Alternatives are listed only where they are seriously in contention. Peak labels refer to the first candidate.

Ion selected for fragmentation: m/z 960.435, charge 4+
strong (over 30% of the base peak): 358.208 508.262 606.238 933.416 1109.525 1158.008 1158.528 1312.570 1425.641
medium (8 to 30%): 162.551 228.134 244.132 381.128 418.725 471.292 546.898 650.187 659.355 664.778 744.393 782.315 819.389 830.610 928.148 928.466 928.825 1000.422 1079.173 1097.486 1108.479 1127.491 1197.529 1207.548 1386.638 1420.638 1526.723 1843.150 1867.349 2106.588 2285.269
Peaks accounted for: 659.355 -> y5, 819.389 -> y6 +C[Carbamidomethyl], 933.416 -> y7 +N, 1197.529 -> y9 +TY, 1312.570 -> y10 +D, 1425.641 -> y11 +I, 381.128 -> b3 +GRS[Phospho], 606.238 -> b5 +PQ, 1000.422 -> b9, 1108.479 -> b19^2, 1158.008 -> b20^2 +V, 1207.548 -> b21^2 +V, 508.262 -> b5-98
Ranking:
  GRS[Phospho]PQPPAEEEEEDIDDKLVVIDTYNC[Carbamidomethyl]DLHFK: fairly high
Formula: C162H249N42O62PS
Share of listed intensity explained: 45%
Bond coverage: 11 of 31
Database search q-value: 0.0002

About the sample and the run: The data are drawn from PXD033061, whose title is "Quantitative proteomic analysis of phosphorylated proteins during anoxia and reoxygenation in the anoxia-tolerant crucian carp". The analysed material came from Carassius carassius. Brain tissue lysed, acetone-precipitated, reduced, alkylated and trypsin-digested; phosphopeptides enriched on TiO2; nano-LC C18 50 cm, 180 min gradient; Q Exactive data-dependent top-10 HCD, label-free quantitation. Sample conditions: material: brain; extract: phosphopeptides (TiO2 enrichment). Digestion: trypsin. Source instrument: Q Exactive.